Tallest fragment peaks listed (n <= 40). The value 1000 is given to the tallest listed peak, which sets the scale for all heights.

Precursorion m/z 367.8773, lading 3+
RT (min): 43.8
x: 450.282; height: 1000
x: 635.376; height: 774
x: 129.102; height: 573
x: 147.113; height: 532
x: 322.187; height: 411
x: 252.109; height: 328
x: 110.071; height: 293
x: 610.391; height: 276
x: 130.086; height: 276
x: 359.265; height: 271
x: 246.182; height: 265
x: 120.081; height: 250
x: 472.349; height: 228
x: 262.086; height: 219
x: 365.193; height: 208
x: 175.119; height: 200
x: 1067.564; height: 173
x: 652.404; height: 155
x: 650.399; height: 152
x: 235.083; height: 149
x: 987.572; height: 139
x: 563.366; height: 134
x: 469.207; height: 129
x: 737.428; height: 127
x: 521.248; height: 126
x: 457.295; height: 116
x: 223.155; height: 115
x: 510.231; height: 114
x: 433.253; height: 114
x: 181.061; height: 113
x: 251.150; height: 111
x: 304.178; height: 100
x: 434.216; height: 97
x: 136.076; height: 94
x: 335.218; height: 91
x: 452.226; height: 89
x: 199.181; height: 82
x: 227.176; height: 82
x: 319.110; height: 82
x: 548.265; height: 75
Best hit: NHLSSIFRK
Chance of being right: 99%
Modifications: none | Monoisotopic mass: 1100.6091 Da | Bond coverage: 7 of 8 | Neutral mass: 1100.610 Da
Fragment matches: {"y1": 147.11, "y3": 450.28, "y4": 563.37, "y5": 650.40, "y6": 737.43, "y8": 987.57, "b2": 252.11, "b3": 365.19, "b4": 452.23, "y1-18": 129.10, "y1-17": 130.09, "y3-17": 433.25, "b2-17": 235.08, "b4-18": 434.22, "b5-18": 521.25, "internal HL-28": 223.16, "internal HL": 251.15, "internal FR": 304.18, "immonium H": 110.07, "immonium F": 120.08}

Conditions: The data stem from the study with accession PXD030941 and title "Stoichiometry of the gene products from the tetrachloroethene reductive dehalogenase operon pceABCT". The proteins had been digested by trypsin. These spectra were measured on Orbitrap Exploris 480.